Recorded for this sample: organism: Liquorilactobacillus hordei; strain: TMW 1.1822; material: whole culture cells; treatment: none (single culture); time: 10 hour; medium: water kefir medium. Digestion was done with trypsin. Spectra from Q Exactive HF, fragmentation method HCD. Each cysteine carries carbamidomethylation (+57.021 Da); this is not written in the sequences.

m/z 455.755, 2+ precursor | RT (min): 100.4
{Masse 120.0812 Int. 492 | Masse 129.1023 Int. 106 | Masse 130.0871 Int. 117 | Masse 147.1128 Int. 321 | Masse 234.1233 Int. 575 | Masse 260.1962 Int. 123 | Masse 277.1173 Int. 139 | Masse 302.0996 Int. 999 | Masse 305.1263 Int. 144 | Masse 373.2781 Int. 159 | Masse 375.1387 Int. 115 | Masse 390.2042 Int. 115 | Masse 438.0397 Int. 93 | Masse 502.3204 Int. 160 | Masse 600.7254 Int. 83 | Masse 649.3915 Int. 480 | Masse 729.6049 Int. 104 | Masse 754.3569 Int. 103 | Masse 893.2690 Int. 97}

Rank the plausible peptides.
NFFELLK
Match probability: 0.99

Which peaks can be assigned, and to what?
  147.1128 y1
  260.1962 y2
  373.2781 y3
  502.3204 y4
  649.3915 y5
  129.1023 y1-H2O
  130.0871 y1-NH3
  234.1233 a2
  277.1173 internal FE
  390.2042 internal FEL
  120.0812 F immonium

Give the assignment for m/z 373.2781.
The peak at m/z 373.2781 is y3: the last 3 residues (LLK), charge 1+.

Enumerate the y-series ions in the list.
y1, y2, y3, y4 and y5.

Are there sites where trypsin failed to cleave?
None were missed.